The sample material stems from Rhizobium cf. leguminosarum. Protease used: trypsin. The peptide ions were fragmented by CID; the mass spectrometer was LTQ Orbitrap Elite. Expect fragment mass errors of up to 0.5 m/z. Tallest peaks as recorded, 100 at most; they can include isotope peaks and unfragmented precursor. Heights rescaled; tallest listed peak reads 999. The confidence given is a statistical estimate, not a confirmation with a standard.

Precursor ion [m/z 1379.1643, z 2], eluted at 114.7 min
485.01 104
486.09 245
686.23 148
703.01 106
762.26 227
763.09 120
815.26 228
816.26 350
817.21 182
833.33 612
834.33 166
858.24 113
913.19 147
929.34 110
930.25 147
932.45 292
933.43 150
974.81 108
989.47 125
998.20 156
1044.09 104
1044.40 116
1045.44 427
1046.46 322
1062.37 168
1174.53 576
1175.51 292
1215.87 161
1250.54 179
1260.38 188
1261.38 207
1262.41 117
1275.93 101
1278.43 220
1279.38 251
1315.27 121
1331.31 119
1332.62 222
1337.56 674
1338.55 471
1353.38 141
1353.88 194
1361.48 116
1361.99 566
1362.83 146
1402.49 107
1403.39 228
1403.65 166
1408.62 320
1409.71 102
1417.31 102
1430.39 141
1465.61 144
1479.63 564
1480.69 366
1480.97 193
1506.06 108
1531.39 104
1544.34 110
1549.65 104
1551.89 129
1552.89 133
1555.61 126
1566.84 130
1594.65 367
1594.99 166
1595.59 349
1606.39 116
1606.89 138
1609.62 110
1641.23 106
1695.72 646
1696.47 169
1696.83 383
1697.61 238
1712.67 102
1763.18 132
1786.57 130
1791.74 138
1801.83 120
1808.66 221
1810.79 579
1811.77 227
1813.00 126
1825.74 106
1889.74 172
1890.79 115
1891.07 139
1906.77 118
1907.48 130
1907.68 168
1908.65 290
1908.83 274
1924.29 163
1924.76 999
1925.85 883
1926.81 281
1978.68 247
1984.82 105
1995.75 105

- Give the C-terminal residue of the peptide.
  Lysine, written K.

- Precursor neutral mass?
  The expression (m/z − 1.00728) × 2 evaluates to 2756.314 Da.

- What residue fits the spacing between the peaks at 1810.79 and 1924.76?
  It works out to 113.97, which fits asparagine (N) (residue mass 114.04).

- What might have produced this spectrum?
  QLSYNNINDTDAAYELVAEFLPEK, probability 99%

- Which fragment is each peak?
  y17: 1924.76
y17 isotope: 1925.85
y11: 1337.56
y15: 1695.72
y7 or b7: 833.33
y16: 1810.79
y10: 1174.53
y13: 1479.63
y11 isotope: 1338.55
y9: 1045.44
y14: 1594.65
y13 isotope: 1480.69
b7-NH3 or y7-NH3: 816.26
y9 isotope: 1046.46
y12: 1408.62
y10 isotope: 1175.51
y8: 932.45
y4: 486.09
b7-H2O or y7-H2O: 815.26
b13-NH3: 1403.39
y16 isotope: 1811.77
y6: 762.26
b16-NH3: 1808.66
b11: 1278.43
b11-NH3: 1261.38
b11-H2O: 1260.38
b17-NH3 or y17-NH3: 1907.68
b9: 1062.37
y8 isotope: 933.43
b8-NH3: 930.25
a14: 1555.61
y6 isotope: 763.09
b17-H2O or y17-H2O: 1906.77
b11-NH3 isotope: 1262.41
b9-H2O: 1044.40
b8-H2O: 929.34
b13-H2O: 1402.49
b16: 1825.74
b18: 1995.75
b15: 1712.67
y12 isotope: 1409.71

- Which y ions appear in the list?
  y4, y6, y8, y9, y10, y11, y12, y13, y14, y15, y16 and y17.